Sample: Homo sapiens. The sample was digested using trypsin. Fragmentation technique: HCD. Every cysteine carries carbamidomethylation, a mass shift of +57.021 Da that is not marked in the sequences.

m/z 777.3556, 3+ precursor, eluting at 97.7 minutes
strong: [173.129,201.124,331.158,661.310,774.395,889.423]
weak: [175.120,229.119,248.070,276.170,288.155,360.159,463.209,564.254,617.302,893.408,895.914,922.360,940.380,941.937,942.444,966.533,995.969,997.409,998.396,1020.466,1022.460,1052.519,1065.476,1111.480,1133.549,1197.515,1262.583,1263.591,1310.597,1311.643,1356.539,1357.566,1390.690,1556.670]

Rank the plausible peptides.
SLSCSEEFKELMDLPTCGAR
Confidence in the match: high

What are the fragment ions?
a2	173.129
y1	175.120
b2	201.124
int(DL)	229.119
int(SC)	248.070
int(FK)	276.170
b3	288.155
y6^2+	331.158
int(LMD)	360.159
y4	463.209
y5	564.254
y6	661.310
y7	774.395
y8	889.423
b8-18	922.360
b8	940.380
y16^2+	941.937
y16^2+ iso1	942.444
y9	1020.466
y18^2+	1065.476
y10	1133.549
b10	1197.515
y11	1262.583
y11 iso1	1263.591
b11	1310.597
y12	1390.690
b13	1556.670

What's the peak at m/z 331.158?
m/z 331.158 is y6^2+: the last 6 residues (PTCGAR), charge 2+.

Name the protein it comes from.
Protein MCM10 homolog (MCM10, Q7L590), residues 512 to 531.